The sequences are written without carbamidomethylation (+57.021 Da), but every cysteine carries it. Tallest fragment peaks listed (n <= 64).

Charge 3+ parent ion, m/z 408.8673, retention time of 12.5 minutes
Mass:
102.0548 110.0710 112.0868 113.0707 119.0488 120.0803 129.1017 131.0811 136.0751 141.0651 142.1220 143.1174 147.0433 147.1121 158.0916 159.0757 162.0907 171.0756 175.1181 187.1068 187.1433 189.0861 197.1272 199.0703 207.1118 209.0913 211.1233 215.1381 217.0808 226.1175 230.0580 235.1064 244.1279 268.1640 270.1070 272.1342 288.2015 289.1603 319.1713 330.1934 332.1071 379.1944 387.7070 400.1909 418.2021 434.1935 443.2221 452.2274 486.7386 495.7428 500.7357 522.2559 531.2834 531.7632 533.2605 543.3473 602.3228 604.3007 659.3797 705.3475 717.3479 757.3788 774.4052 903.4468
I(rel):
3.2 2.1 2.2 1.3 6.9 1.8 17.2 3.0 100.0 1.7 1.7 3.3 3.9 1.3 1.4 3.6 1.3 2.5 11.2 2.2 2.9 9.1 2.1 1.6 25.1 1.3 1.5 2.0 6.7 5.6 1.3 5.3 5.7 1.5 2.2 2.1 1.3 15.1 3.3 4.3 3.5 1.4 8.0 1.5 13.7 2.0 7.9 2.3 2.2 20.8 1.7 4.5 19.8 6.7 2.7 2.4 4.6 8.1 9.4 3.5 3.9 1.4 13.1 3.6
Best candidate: YASEDKLENR (near certain)
Formula: C51H81N15O20 | Theoretical neutral mass: 1223.5782 Da | Intensity explained: 75% | Protein match: Betaine--homocysteine S-methyltransferase 1-like (LOC116294619, A0A6P8HSE7) | Protein positions: 71-80 | Peptide ends: one end was not made by the enzyme
What each peak is:
102.0548  imm(E)
112.0868  imm(R-NH3)
131.0811  AS-CO internal
136.0751  imm(Y)
141.0651  AS-H2O internal
158.0916  y1-NH3
159.0757  AS internal
175.1181  y1
189.0861  SE-CO internal
199.0703  SE-H2O internal
207.1118  a2
217.0808  SE internal
235.1064  b2
244.1279  DK internal
272.1342  y2-NH3
289.1603  y2
330.1934  y5++
332.1071  SED internal
379.1944  y6-NH3++
387.7070  y6++
400.1909  y3-H2O
418.2021  y3
443.2221  y7-H2O++
452.2274  y7++
486.7386  y8-H2O++
495.7428  y8++
522.2559  y9-H2O++
531.2834  y4
659.3797  y5
757.3788  y6-NH3
774.4052  y6
903.4468  y7

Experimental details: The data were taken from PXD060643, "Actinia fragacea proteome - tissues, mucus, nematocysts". The sample was obtained from Actinia fragacea. Recorded for this sample: extract: SDT buffer protein extract, trypsin digest. The peptides come from proteins digested with trypsin. Tandem mass spectra were obtained on Q Exactive HF.